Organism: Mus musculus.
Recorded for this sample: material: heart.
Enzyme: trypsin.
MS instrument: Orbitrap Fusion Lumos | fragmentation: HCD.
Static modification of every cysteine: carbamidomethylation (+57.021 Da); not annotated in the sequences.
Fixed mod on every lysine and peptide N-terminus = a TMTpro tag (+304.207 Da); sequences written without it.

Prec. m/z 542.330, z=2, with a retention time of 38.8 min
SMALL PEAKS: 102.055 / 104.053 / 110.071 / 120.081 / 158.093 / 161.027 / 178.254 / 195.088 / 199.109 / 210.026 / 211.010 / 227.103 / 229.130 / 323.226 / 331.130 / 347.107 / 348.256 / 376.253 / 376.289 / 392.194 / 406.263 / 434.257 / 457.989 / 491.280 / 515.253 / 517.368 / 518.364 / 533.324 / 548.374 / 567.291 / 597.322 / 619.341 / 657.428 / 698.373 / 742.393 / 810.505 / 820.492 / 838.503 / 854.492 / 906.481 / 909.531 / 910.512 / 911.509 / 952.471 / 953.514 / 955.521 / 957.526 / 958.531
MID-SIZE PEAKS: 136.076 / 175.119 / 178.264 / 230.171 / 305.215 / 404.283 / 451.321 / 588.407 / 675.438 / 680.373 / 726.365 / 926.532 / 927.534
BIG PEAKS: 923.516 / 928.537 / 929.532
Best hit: VLASYAR - 99%
Elemental formula: C43[13C]7H83N11[15N]2O13 | Monoisotopic mass: 1082.6409 Da | Backbone bonds with an ion: 6 of 6 | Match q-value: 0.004 | Protein: Long-chain fatty acid transport protein 1 (Slc27a1, Q60714) | Taxon: Mus musculus | Observed mass: 1082.645 Da
Ion assignments:
136.076,imm(Y)
158.093,y1-NH3+
175.119,y1+
229.130,y2-NH3+
305.215,intact tag
376.289,a1+
392.194,y3-NH3+
404.283,b1+
517.368,b2+
533.324,precursor-H2O++
567.291,y5+
588.407,b3+
657.428,b4-H2O+
675.438,b4+
680.373,y6+
810.505,a5+
820.492,b5-H2O+
838.503,b5+
909.531,b6+